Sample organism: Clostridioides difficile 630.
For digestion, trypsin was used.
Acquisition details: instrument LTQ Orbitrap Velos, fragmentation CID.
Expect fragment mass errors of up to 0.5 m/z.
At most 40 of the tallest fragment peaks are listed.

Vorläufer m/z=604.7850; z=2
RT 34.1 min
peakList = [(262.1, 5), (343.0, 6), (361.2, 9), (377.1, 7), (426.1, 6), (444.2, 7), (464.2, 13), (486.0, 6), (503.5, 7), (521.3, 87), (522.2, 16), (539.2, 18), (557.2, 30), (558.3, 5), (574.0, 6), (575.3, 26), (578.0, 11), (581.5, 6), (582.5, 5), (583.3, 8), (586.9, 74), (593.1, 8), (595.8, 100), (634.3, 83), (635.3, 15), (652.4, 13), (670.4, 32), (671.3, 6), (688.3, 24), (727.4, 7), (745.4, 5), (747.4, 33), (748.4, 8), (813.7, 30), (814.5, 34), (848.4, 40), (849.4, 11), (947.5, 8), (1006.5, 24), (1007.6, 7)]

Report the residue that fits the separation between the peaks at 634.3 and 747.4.
Peak-to-peak difference 113.1; matches leucine or isoleucine (L/I), residue mass 113.1.

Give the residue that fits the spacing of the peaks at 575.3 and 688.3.
gap=113.0; residue=leucine or isoleucine (L/I); residue mass=113.1

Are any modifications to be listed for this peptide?
None.

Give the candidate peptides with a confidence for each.
SDGTTILGSDDK (99%)

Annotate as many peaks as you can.
262.1 [y2] | 343.0 [b4-H2O] | 361.2 [b4] | 377.1 [y3] | 444.2 [b5-H2O] | 464.2 [y4] | 521.3 [y5] | 522.2 [y5 isotope] | 557.2 [b6-H2O] | 575.3 [b6] | 595.8 [precursor-H2O++] | 634.3 [y6] | 635.3 [y6 isotope] | 670.4 [b7-H2O] | 671.3 [b7-H2O isotope] | 688.3 [b7] | 727.4 [b8-H2O] | 745.4 [b8] | 747.4 [y7] | 748.4 [y7 isotope] | 814.5 [b9-H2O] | 848.4 [y8] | 849.4 [y8 isotope] | 947.5 [b10] | 1006.5 [y10] | 1007.6 [y10 isotope]

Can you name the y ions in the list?
y2, y3, y4, y5, y6, y7, y8 and y10.

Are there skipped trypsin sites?
None.

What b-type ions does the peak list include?
b4, b6, b7, b8 and b10.

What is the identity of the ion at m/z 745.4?
The m/z 745.4 peak is b8, meaning the first 8 residues (SDGTTILG), charge 1+.